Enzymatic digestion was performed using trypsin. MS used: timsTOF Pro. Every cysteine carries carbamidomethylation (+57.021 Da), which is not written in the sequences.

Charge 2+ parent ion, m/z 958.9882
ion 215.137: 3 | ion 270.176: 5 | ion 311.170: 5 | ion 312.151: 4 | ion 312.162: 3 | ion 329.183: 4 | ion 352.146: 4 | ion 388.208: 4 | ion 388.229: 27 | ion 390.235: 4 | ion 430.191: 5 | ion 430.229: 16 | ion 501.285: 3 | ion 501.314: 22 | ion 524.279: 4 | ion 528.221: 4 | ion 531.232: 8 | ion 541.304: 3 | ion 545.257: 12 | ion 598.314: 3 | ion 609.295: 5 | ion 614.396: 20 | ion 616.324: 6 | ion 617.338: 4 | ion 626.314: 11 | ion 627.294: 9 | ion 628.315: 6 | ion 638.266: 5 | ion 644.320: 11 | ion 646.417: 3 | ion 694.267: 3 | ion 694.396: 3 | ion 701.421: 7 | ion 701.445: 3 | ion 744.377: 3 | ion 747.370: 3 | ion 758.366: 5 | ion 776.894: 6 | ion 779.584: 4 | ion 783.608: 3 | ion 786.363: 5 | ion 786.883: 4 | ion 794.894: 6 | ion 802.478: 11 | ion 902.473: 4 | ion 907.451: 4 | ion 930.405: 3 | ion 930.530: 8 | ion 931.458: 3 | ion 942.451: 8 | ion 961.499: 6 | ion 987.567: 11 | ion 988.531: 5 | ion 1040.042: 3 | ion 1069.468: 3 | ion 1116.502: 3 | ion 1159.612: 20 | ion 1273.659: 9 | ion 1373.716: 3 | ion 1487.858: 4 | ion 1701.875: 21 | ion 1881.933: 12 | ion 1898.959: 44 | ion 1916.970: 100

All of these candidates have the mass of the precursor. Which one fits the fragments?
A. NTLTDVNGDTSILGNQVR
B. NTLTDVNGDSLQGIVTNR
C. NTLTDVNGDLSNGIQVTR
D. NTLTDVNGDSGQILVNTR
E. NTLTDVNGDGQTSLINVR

E; NTLTDVNGDGQTSLINVR.

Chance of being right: 0.99
Interpreted peaks: internal TL at 215.137; b3-H2O at 311.170; b3-NH3 at 312.151; b3 at 329.183; y3 at 388.229; internal TDVN at 430.191; b4 at 430.229; y4 at 501.314; b5-NH3 at 528.221; b5 at 545.257; y5 at 614.396; b6-H2O at 626.314; b6-NH3 at 627.294; y12-H2O^2 at 628.315; b6 at 644.320; y6 at 701.421; y14^2 at 744.377; b7 at 758.366; y15^2 at 794.894; y7 at 802.478; b9 at 930.405; y8 at 930.530; y9 at 987.567; y11 at 1159.612; y12 at 1273.659; y16 at 1701.875; parent at 1916.970